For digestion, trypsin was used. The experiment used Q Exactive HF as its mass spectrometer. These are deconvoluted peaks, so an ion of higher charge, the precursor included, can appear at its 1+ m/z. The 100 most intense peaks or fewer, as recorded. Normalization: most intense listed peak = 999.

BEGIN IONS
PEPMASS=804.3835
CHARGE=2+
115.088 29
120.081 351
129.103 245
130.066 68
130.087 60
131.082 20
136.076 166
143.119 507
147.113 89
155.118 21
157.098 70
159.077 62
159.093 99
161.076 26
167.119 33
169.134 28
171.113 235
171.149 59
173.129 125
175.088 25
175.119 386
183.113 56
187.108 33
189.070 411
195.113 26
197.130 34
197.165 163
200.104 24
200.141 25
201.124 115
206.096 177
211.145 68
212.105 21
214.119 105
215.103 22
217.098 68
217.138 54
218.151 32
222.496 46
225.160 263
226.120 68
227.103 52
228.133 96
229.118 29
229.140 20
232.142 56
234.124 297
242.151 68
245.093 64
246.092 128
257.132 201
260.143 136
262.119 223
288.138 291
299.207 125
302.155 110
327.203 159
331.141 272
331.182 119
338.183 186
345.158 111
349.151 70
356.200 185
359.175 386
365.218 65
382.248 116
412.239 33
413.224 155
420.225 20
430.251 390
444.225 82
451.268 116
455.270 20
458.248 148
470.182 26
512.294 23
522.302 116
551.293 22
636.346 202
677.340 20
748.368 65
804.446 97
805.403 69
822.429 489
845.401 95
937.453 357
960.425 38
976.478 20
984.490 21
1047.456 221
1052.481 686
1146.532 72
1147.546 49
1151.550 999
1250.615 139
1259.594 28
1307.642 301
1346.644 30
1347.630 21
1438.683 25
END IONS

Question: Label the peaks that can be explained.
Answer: 175.119 y1, 232.142 y2, 551.293 y5, 845.401 y7, 960.425 y8, 1047.456 y9, 1146.532 y10, 1346.644 y12, 262.119 b2, 349.151 b3, 245.093 b2-NH3, 331.141 b3-H2O, 444.225 b4-H2O, 234.124 a2, 120.081 immonium F, 136.076 immonium Y

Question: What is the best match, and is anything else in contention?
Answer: NFSLVSDYMTAFGR
Estimated confidence: almost certain, 99%

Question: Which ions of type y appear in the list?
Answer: y1, y2, y5, y7, y8, y9, y10 and y12.

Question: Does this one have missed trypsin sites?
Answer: The peptide contains none.